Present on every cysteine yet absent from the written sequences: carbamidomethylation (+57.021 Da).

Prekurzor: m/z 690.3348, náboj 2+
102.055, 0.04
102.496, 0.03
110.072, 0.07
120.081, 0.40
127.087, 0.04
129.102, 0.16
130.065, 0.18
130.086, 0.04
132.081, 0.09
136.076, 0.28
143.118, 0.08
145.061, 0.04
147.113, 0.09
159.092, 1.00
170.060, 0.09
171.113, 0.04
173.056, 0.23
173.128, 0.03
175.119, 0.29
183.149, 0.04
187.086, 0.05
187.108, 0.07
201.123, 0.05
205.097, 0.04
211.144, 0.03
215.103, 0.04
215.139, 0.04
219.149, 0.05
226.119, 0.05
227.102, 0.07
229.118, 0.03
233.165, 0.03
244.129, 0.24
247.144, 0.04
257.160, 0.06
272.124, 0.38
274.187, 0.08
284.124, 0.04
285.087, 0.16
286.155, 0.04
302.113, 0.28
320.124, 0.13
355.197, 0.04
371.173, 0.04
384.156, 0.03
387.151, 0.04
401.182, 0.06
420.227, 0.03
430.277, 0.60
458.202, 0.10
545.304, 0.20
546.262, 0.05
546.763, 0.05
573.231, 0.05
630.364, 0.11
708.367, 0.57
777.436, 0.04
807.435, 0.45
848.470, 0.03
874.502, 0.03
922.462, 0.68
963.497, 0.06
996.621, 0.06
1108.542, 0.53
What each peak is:
175.119  y1 +R
274.187  y2 +V
430.277  y4 +GV
545.304  y5 +D
708.367  y6 +Y
807.435  y7 +V
922.462  y8 +D
1108.542  y9 +W
173.056  b2 +DG
272.124  b3 +V
458.202  b4 +W
573.231  b5 +D
257.160  y2-NH3
546.262  y9-NH3 2+
145.061  a2
244.129  a3
187.108  int. DV-CO
215.103  int. DV
286.155  int. VW
302.113  int. WD
401.182  int. VWD
136.076  immonium Y
159.092  immonium W
546.763  y9-NH3 2+ 13C
Sequence: DGVWDVYDGVVR
Posterior probability: 99%
Not ruled out: none
PTMs: none; Formula: C62H90N16O20; Intensity explained: 70%; Cleavages seen: 9 of 11; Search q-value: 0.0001; Taxon: Methanothermobacter thermautotrophicus; Residues the ladder does not order: D1-G2, G9-V10

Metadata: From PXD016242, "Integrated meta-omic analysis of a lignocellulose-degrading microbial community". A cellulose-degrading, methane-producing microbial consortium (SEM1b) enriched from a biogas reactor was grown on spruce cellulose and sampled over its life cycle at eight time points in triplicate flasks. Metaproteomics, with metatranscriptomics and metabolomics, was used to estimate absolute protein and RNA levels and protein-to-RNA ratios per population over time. Experimental condition: organism: SEM1b microbial consortium (Ruminiclostridium thermocellum, Coprothermobacter proteolyticus, Methanothermobacter thermautotrophicus and others); material: cells from culture; medium: spruce cellulose medium; time: 23 h. Digestion protease: trypsin. The fragmentation method was HCD, and the measurements were made on Q Exactive.